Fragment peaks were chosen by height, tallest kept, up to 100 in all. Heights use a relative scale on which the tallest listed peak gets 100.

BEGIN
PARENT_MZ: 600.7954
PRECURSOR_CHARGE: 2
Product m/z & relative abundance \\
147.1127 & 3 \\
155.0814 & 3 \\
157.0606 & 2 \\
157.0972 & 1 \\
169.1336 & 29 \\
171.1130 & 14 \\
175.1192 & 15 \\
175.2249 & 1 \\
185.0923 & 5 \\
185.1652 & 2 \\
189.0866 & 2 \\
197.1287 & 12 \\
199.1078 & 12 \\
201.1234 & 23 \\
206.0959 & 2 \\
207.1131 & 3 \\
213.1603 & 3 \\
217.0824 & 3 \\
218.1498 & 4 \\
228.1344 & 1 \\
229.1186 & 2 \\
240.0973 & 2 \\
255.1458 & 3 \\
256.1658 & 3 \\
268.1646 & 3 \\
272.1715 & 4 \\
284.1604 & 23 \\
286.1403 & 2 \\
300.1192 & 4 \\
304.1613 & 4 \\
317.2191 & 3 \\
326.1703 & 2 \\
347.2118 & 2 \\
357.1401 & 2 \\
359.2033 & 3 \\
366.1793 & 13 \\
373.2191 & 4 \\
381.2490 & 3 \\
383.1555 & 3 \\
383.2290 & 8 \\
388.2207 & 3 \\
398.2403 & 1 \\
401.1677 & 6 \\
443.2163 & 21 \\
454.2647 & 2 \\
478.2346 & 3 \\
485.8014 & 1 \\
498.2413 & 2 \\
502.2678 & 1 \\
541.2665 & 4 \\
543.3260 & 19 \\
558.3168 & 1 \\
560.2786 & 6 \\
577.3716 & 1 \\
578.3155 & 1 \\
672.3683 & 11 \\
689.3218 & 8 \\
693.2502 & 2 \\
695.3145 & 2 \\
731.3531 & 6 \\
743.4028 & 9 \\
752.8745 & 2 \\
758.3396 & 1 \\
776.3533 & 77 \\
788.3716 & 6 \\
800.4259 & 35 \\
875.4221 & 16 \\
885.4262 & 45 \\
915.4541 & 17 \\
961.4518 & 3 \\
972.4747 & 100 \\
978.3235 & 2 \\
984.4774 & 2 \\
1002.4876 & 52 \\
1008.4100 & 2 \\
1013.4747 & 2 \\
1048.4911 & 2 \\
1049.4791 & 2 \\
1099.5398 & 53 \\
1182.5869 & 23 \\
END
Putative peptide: DLPVSEQQER (99%)
Modifications: none; Calculated mass: 1199.5782 Da; Mass error: -1.7 ppm; Share of listed intensity explained: 35%; Protein's organism: Mus musculus; Precursor neutral mass: 1199.576 Da
Fragment ions:
ion	m/z
y8	972.4747
y6	776.3533
internal-PVS	284.1604
a2	201.1234
y7	875.4221
y1	175.1192
y5	689.3218
y4	560.2786
y2	304.1613
b2	229.1186
b3	326.1703
y6-H2O	758.3396

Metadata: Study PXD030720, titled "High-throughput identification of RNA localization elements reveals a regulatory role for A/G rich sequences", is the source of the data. Source species: Mus musculus. Conditions of this sample: material: RNA pull-down eluate from differentiated neuronal cell lysate; extract: desthiobiotinylated RNA affinity purification. The proteins were cleaved with trypsin. Acquisition was done on Q Exactive HF. Peaks come from MaxQuant's processed lists, in which most multiply charged fragments are given as 1+.